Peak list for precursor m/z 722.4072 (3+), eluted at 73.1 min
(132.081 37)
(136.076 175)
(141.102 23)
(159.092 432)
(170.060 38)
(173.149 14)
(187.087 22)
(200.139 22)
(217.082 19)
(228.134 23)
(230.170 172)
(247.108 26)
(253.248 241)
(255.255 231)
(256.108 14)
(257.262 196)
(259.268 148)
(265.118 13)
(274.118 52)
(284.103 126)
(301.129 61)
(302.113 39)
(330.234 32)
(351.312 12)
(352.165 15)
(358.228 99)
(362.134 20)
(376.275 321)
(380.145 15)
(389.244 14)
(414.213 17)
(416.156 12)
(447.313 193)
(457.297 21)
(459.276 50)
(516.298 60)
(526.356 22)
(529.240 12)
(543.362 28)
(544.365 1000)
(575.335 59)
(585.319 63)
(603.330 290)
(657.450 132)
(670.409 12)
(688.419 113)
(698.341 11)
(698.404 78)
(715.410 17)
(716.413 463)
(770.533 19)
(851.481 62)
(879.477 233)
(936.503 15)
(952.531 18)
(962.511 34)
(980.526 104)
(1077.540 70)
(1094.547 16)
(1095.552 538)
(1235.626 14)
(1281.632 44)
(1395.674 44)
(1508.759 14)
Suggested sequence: [+229.1629]-QTGSLYTDWNLLPAK[+229.1629]
ID confidence: almost certain, 99%
Could also be: none found
PTMs: a TMT 6/10/11-plex tag on the N-terminus and a TMT 6/10/11-plex tag on K15
Molecular formula: C94[13C]8H159N21[15N]2O28
Precursor mass error: +2.9 ppm
Share of listed intensity explained: 81%
Bonds covered: 14 of 14
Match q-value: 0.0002
Precursor neutral mass: 2164.200 Da
Identified fragments: 136.076 (imm Y), 159.092 (imm W), 200.139 (NL-CO internal), 217.082 (TD internal), 228.134 (NL internal), 230.170 (cleaved tag), 247.108 (YT-H2O internal), 265.118 (YT internal), 274.118 (DW-CO internal), 301.129 (WN internal), 302.113 (DW internal), 330.234 (a1), 358.228 (b1), 362.134 (YTD-H2O internal), 376.275 (y1), 380.145 (YTD internal), 414.213 (WNL internal), 416.156 (DWN internal), 447.313 (y2), 459.276 (b2), 516.298 (b3), 526.356 (y3-H2O), 529.240 (DWNL internal), 544.365 (y3), 575.335 (a4), 585.319 (b4-H2O), 603.330 (b4), 657.450 (y4), 688.419 (a5), 698.404 (b5-H2O), 716.413 (b5), 770.533 (y5), 851.481 (a6), 879.477 (b6), 952.531 (a7), 962.511 (b7-H2O), 980.526 (b7), 1077.540 (b8-H2O), 1095.552 (b8), 1281.632 (b9), 1395.674 (b10), 1508.759 (b11)

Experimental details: Species sampled: Lathyrus oleraceus subsp. oleraceus. Experimental condition: material: seed protein isolate. Digestion of the proteins employed trypsin. The instrument was Q Exactive.